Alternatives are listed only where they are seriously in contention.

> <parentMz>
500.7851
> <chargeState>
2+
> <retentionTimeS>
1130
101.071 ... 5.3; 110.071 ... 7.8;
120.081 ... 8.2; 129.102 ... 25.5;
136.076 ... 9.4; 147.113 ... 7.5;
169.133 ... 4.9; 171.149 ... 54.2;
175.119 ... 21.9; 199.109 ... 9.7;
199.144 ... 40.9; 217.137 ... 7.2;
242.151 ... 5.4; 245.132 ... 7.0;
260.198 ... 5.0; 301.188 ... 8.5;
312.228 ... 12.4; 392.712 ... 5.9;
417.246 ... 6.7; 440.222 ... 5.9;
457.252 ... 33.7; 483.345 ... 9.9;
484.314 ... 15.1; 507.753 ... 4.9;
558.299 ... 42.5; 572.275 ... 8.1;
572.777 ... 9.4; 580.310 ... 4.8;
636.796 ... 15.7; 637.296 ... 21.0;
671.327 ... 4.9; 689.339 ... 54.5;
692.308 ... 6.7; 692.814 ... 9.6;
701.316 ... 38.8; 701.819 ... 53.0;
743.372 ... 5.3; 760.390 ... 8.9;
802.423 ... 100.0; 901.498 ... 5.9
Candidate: VVLMTPQGR
ID confidence: near certain
Other candidates: nothing close
Modifications: none | Formula: C43H77N13O12S | Monoisotopic mass: 999.5535 Da | Share of listed intensity explained: 58% | Bonds covered: 6 of 8 | Protein match: tRNA (guanine-N(1)-)-methyltransferase (trmD, B2UMD8) | Taxon: Akkermansia muciniphila
Labelled peaks: 802.423 y7; 689.339 y6; 171.149 a2; 558.299 y5; 199.144 b2; 457.252 y4; 175.119 y1; 312.228 b3; 199.109 TP internal; 217.137 LM-CO internal; 245.132 LM internal; 392.712 y7-H2O^2; 440.222 y4-NH3; 901.498 y8; 101.071 Q immonium; 671.327 y6-H2O

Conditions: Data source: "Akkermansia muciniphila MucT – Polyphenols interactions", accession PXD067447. Taxon: Akkermansia muciniphila ATCC BAA-835. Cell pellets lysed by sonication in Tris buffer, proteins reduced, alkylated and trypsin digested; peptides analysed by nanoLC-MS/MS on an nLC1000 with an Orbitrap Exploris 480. Proteins were proteolysed with trypsin. Fragmentation was carried out by HCD, with Orbitrap Exploris 480 as the instrument.